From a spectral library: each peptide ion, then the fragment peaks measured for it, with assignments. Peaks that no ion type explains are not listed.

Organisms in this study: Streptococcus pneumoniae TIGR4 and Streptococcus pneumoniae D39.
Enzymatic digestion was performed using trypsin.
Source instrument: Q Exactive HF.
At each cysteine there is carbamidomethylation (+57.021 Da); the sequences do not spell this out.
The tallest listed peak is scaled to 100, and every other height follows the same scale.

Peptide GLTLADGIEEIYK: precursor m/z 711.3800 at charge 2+
136.077[22] <imm. Y>
143.118[80] <a2>
171.112[50] <b2>
187.144[69] <internal LT-CO>
215.138[38] <internal LT>
254.150[100] <b3-H2O>
272.159[84] <b3>
310.172[26] <y2>
423.256[27] <y3>
552.288[22] <y4>
681.350[28] <y5>
851.440[35] <y7>
966.472[29] <y8>
1037.502[53] <y9>
How sure: secure, 99%

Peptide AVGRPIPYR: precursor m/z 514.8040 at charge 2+
72.081[26] <imm. V>
86.097[13] <imm. L/I>
112.087[15] <imm. R-NH3>
143.119[100] <a2>
158.091[14] <y1-NH3>
171.113[35] <b2>
175.119[90] <y1>
200.140[23] <a3>
214.128[4] <internal GR>
228.134[6] <b3>
233.128[9] <internal PY-CO>
261.121[6] <internal PY>
321.157[6] <y2-NH3>
323.192[6] <y5++>
338.179[4] <y2>
346.215[8] <b7++>
356.242[8] <a4>
367.212[9] <b4-NH3>
384.235[32] <b4>
392.729[4] <y6-NH3++>
418.207[32] <y3-NH3>
429.751[5] <y7++>
435.235[27] <y3>
464.265[6] <b5-NH3>
481.292[4] <b5>
505.797[6] <p-H2O++>
506.294[10] <p-NH3++>
566.374[25] <a6>
594.372[30] <b6>
645.372[71] <y5>
826.494[17] <a8>
841.466[29] <y7-NH3>
854.485[10] <b8>
How sure: secure, 99%

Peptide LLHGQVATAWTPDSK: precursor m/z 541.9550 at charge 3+
129.102[16] <y1-H2O>
145.097[10] <internal AT-CO>
147.112[6] <y1>
155.081[4] <internal AT-H2O>
159.092[49] <imm. W>
173.092[4] <internal AT>
186.087[5] <internal GQ>
195.088[7] <internal HG>
213.087[15] <internal PD>
216.132[12] <y2-H2O>
234.145[73] <y2>
235.145[5] <y2 isotope>
251.150[5] <internal LH>
258.122[6] <internal AW>
314.136[4] <internal TPD>
323.143[15] <internal HGQ>
346.220[10] <b3-H2O>
349.173[18] <y3>
364.236[18] <b3>
421.255[7] <b4>
422.216[9] <internal HGQV>
428.213[14] <y4-H2O>
446.225[100] <y4>
529.254[9] <y5-H2O>
547.270[33] <y5>
549.312[36] <b5>
648.384[26] <b6>
715.344[5] <y6-H2O>
719.408[16] <b7>
733.357[22] <y6>
802.445[14] <b8-H2O>
804.395[8] <y7>
873.487[9] <b9-H2O>
891.491[5] <b9>
905.426[12] <y8>
How sure: secure, 99%

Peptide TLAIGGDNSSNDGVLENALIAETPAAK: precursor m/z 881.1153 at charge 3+
185.128[8] <internal LA>
186.089[6] <internal NA>
187.145[36] <a2>
215.139[70] <b2>
218.149[19] <y2>
240.135[13] <internal PAA>
243.133[17] <internal LE>
286.177[56] <b3>
289.190[6] <y3>
299.169[10] <internal NAL>
357.178[8] <internal LEN>
386.232[100] <y4>
399.262[9] <b4>
428.214[9] <internal LENA>
469.274[6] <y5-H2O>
487.285[32] <y5>
616.334[24] <y6>
687.369[55] <y7>
800.448[49] <y8>
913.553[32] <y9>
984.560[12] <y10>
1098.613[10] <y11>
1202.514[13] <b13>
1301.573[9] <b14>
How sure: secure, 99%